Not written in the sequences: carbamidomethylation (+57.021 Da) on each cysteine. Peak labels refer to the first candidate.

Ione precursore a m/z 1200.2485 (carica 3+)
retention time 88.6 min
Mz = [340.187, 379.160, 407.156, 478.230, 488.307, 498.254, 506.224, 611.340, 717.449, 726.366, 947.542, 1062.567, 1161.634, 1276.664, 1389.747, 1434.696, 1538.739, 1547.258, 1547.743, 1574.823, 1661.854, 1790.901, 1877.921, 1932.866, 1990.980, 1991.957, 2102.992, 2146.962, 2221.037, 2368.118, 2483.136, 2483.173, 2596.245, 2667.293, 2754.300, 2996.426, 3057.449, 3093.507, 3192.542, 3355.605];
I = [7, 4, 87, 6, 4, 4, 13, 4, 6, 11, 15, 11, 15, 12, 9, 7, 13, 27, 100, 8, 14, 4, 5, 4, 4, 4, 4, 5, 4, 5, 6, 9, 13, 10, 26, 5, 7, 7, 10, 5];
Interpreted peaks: [(488.307, "y4"), (717.449, "y6 +TK"), (947.542, "y8 +TE"), (1062.567, "y9 +D"), (1161.634, "y10 +V"), (1276.664, "y11 +D"), (1389.747, "y12 +L"), (1574.823, "y14 +GQ"), (1661.854, "y15 +S"), (1790.901, "y16 +E"), (1877.921, "y17 +S"), (1991.957, "y18 +N"), (2483.173, "y22"), (2596.245, "y23 +L"), (2667.293, "y24 +A"), (2754.300, "y25 +S"), (2996.426, "y27 +EI"), (3093.507, "y28 +P"), (1547.258, "y28²⁺"), (3192.542, "y29 +V"), (3355.605, "y30 +Y"), (407.156, "b3 +DQY"), (506.224, "b4 +V"), (2102.992, "y19-NH3"), (1538.739, "y28-NH3²⁺"), (379.160, "a3"), (478.230, "a4"), (340.187, "internal-PEI"), (498.254, "internal-PEISA"), (611.340, "internal-PEISAL")]
Putative peptide: DQYVPEISALDFTQNSESGQLDVDTETKDLLK
Match probability: 99%
PTMs: none
Calculated monoisotopic mass: 3597.7210 Da
Mass error: +0.7 ppm
Matched intensity: 70%
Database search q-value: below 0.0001
Protein: 40S ribosomal protein S17 (SMACR_07374, A0A8S8ZJZ2)
Order not shown by the fragments: D1-Q2, E6-I7, D11-Q14, G19-Q20, T25-E26, T27-K28, D29-K32

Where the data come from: Species: Sordaria macrospora. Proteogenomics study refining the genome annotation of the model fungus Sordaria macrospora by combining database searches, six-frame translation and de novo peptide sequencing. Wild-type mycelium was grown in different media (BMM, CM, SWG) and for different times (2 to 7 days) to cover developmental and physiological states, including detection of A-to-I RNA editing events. Sample details: strain: R19027 (wild type); genotype: wild type; genome: PRJNA391581; material: mycelium; time: 7 days; medium: BMM liquid medium; method: trypsin digestion, pH 8. Peptides were produced with trypsin as the protease.